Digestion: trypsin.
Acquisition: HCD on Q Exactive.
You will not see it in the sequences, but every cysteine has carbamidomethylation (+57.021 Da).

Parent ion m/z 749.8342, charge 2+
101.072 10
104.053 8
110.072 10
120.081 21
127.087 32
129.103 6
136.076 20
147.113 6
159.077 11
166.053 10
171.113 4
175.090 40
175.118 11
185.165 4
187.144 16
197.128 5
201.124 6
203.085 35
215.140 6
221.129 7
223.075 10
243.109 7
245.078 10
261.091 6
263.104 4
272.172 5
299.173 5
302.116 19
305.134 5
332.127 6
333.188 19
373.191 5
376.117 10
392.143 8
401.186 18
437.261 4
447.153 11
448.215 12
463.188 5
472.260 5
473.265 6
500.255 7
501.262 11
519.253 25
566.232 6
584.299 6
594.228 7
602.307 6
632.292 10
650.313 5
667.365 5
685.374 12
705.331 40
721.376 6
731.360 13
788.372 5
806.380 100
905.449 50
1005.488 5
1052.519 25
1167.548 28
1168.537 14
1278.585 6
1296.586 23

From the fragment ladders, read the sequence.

Taking the precursor at m/z 749.8342 with its charge of 2+, we get a neutral mass of 1497.654 Da.

y-ion series, C-terminus onward, starting at 19.018 (water plus a proton):
y1 175.118: +156.100 = R
y3 333.188: +158.070 = a gap that could be A + S, or G + T
y4 448.215: +115.027 = D
y5 519.253: +71.038 = A
y6 705.331: +186.078 = W
y7 806.380: +101.049 = T
y8 905.449: +99.069 = V
y9 1052.519: +147.070 = F
y10 1167.548: +115.029 = D
y11 1296.586: +129.038 = E
From the end of the y ladder to the whole peptide (MH+): 202.08 = a gap that could be A + M, or D + S

Beginning at a proton (1.007), read the b ions from the N-terminus:
b2 203.085: +202.078 = a gap that could be A + M, or D + S, or T + T
b3 332.127: +129.042 = E
b4 447.153: +115.026 = D
b5 594.228: +147.075 = F

These steps get as far as <gap 202.078>EDFVTWAD<gap 158.070>R, leaving the gaps open.

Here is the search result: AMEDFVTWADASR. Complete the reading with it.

The gap of 202.078 is AM, calculated 202.078.
The gap of 158.070 is AS, calculated 158.069.
Whole peptide: calculated 1497.656 Da, measured 1497.654.

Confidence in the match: 99%
Assigned peaks:
y1: 175.118
y3: 333.188
y4: 448.215
y5: 519.253
y6: 705.331
y7: 806.380
y8: 905.449
y9: 1052.519
y10: 1167.548
y11: 1296.586
b2: 203.085
b3: 332.127
b4: 447.153
b5: 594.228
y7-H2O: 788.372
y11-H2O: 1278.585
a2: 175.090
a5: 566.232
internal-AS: 159.077
internal-VT: 201.124
internal-ED: 245.078
internal-ME: 261.091
internal-DF: 263.104
internal-MED: 376.117
internal-EDF: 392.143
imm. M: 104.053
imm. F: 120.081